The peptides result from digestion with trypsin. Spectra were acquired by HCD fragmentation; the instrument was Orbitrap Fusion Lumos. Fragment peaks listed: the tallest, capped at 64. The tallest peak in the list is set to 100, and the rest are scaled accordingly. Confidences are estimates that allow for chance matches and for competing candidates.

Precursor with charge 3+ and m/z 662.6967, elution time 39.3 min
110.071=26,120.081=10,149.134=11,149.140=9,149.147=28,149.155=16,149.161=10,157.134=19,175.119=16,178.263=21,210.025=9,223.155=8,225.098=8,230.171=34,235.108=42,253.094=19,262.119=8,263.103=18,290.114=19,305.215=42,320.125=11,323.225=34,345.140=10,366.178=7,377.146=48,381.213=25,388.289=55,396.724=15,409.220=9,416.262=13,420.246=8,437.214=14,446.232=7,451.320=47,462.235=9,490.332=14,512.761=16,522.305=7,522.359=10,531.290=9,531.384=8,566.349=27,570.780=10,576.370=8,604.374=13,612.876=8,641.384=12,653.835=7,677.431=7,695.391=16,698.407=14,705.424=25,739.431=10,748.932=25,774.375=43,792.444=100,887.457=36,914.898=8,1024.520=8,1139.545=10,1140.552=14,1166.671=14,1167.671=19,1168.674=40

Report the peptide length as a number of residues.
Number of residues: 13.

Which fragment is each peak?
imm(F)	120.081
a2	235.108
FGG internal	262.119
b2	263.103
cleaved tag	305.215
b3	320.125
b4	377.146
y4^2	396.724
y1	451.320
y2	566.349
NGK(tmtpro) internal	604.374
y5^2	612.876
y6^2	641.384
y3	695.391
y7^2	698.407
TNGK(tmtpro) internal	705.424
y8^2	748.932
y4	792.444

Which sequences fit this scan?
DFGGITNGK(tmtpro)PEDK(tmtpro) (prob. 99%)